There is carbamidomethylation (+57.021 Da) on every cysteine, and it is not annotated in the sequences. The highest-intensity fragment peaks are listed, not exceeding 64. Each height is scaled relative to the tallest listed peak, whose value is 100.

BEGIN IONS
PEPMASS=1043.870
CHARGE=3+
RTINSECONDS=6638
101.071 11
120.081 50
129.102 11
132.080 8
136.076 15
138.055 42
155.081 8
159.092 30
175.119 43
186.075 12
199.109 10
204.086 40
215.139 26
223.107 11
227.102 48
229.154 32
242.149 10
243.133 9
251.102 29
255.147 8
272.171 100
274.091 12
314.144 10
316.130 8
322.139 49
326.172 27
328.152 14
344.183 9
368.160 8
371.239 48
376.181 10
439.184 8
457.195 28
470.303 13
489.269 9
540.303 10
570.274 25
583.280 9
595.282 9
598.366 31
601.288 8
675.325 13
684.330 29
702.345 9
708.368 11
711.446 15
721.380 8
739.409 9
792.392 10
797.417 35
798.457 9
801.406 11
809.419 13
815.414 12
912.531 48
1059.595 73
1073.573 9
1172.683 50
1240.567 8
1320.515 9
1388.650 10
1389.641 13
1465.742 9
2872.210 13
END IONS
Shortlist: {"GQFGWVSELANQAPETEIIFNSIQVVPR": "90%"}
Formula: C142H217N37O43; Calculated monoisotopic mass: 3128.5931 Da; Taxon: Homo sapiens; Order taken from the database: G1-V6, S7-A13, P14-I18, N21-S22
Fragment ions:
272.17,y2
1059.60,y9
120.08,imm(F)
1172.68,y10
227.10,int(PE)
371.24,y3
912.53,y8
175.12,y1
598.37,y5
159.09,imm(W)
457.20,int(PETE)
326.17,int(TEI-H2O)
215.14,int(EL-CO)
570.27,int(PETEI)
711.45,y6
328.15,int(PET)
675.33,b6
1389.64,b13 iso1
470.30,y4
101.07,imm(Q)
199.11,int(PE-CO)
242.15,int(IQ)
314.14,int(ANQ)
1388.65,b13
243.13,int(EL)
344.18,int(TEI)
255.15,y2-NH3
316.13,b3-NH3

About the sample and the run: The material is from Homo sapiens. Conditions of this sample: material: cerebrospinal fluid; method: label-free nanoLC-MS/MS, Q Exactive DDA Top12. The fragmentation method was HCD.